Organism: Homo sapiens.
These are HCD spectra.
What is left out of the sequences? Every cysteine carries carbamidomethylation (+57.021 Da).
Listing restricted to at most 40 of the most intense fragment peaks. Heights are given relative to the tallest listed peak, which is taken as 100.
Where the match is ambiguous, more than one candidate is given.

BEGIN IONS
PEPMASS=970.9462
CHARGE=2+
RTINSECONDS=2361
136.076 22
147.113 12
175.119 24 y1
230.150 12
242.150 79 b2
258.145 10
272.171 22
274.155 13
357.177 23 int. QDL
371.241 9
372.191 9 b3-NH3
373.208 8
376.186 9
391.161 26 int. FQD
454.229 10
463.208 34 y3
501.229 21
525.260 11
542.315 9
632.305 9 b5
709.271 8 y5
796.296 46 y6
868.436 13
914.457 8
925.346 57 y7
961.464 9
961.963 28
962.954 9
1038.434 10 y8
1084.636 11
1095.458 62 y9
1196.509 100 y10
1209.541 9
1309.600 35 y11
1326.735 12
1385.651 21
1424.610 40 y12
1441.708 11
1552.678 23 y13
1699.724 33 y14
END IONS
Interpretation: LQFQDLTGIESMDQCR (99%)
Modifications: only the fixed ones; Calculated monoisotopic mass: 1939.8768 Da; Mass error: +0.5 ppm; Matched intensity: 68%; Source protein: FAS-associated factor 2 (FAF2, Q96CS3); Precursor neutral mass: 1939.878 Da; Order taken from the database: L1-Q2, M12-D13, Q14-C15